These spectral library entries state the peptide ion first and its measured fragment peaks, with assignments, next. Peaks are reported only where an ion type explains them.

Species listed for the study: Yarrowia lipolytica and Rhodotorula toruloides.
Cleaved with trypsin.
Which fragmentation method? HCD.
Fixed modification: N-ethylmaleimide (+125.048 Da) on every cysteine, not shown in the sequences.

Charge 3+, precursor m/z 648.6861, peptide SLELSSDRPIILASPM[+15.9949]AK
129.101;2 <y1-18>,
147.111;3 <y1>,
173.127;85 <a2>,
201.122;45 <b2>,
211.144;2 <internal PI>,
215.138;7 <internal LE-28>,
218.150;3 <y2>,
243.132;6 <internal LE>,
312.154;3 <b3-18>,
330.165;31 <b3>,
398.239;6 <y4-64>,
443.246;4 <b4>,
462.237;13 <y4>,
485.269;3 <y5-64>,
530.281;2 <b5>,
549.268;13 <y5>,
556.306;3 <y6-64>,
606.856;7 <y11^2>,
620.306;22 <y6>,
642.683;3 <parent-18^3>,
664.372;8 <y12^2>,
669.391;4 <y7-64>,
675.892;5 <y13-64^2>,
707.889;30 <y13^2>,
719.405;22 <y14-64^2>,
733.389;18 <y7>,
742.400;4 <y14-18^2>,
751.405;89 <y14^2>,
775.948;23 <y15-64^2>,
798.942;5 <y15-18^2>,
807.946;76 <y15^2>,
840.468;30 <y16-64^2>,
846.474;5 <y8>,
863.464;15 <y16-18^2>,
872.468;100 <y16^2>,
888.441;5 <b8>,
1056.618;3 <y10>,
1098.575;9 <b10>,
1211.660;9 <b11>
Confidence: 0.95

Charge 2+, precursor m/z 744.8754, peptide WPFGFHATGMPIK
120.080;11 <Imm-F>,
129.102;7 <y1-18>,
130.086;12 <y1-17>,
147.112;17 <y1>,
159.091;52 <Imm-W>,
256.146;8 <a2>,
357.249;29 <y3>,
603.310;18 <y11^2>,
615.286;9 <b11^2>,
651.836;77 <y12^2>,
735.871;38 <parent-18^2>,
736.365;100 <parent-17^2>,
854.443;12 <y8>,
1058.541;22 <y10>,
1132.507;33 <b10>,
1205.616;28 <y11>,
1302.649;13 <y12>
Confidence: 0.99

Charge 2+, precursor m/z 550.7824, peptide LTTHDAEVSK
110.070;26 <Imm-H>,
129.101;29 <y1-18>,
130.086;13 <y1-17>,
147.112;30 <y1>,
187.142;28 <a2>,
215.137;13 <b2>,
234.144;30 <y2>,
298.174;16 <b3-18>,
393.192;52 <y7^2>,
434.708;28 <y8-18^2>,
443.716;100 <y8^2>,
485.239;10 <y9-18^2>,
494.242;61 <y9^2>,
541.774;53 <parent-18^2>,
648.321;28 <y6>,
768.351;18 <b7>,
785.375;42 <y7>,
867.417;18 <b8>,
886.427;51 <y8>,
987.461;14 <y9>
Confidence: 0.99

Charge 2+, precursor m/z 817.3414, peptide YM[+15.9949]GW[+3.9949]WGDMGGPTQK
136.075;23 <Imm-Y>,
147.112;7 <y1>,
159.091;4 <Imm-W>,
247.108;15 <b2-64>,
257.161;3 <y2-18>,
258.146;3 <y2-17>,
275.172;6 <y2>,
304.129;4 <b3-64>,
311.107;43 <b2>,
368.129;9 <b3>,
395.139;10 <internal M[+15.9949]GW[+3.9949]>,
473.274;18 <y4>,
530.296;14 <y5>,
558.204;16 <b4>,
587.317;26 <y6>,
680.289;6 <b5-64>,
716.286;7 <a5>,
718.359;31 <y7>,
726.273;4 <b5-18>,
735.810;5 <y13^2>,
744.285;12 <b5>,
785.349;18 <parent-64^2>,
808.347;9 <parent-18^2>,
833.383;14 <y8>,
890.408;100 <y9>,
916.338;4 <b7>,
1058.484;4 <y10-18>,
1076.487;86 <y10>,
1249.538;7 <y11-17>,
1266.559;12 <y11>,
1305.572;7 <y12-18>,
1323.584;98 <y12>
Confidence: 0.90

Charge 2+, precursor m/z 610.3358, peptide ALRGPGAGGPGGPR
129.065;11 <internal GA>,
157.132;15 <a2>,
158.093;6 <y1-17>,
175.118;13 <y1>,
185.127;9 <b2>,
255.144;18 <y2-17>,
272.171;13 <y2>,
312.165;11 <y3-17>,
341.229;31 <b3>,
381.226;10 <b4-17>,
509.762;20 <y12-17^2>,
566.307;11 <y13-17^2>,
597.308;16 <y7>,
601.326;26 <parent-18^2>,
601.820;28 <parent-17^2>,
725.364;12 <y9>,
737.406;17 <b9>,
822.421;30 <y10>,
879.444;100 <y11>,
891.493;10 <b11>,
948.500;32 <b12>,
1018.519;22 <y12-17>
Confidence: 0.99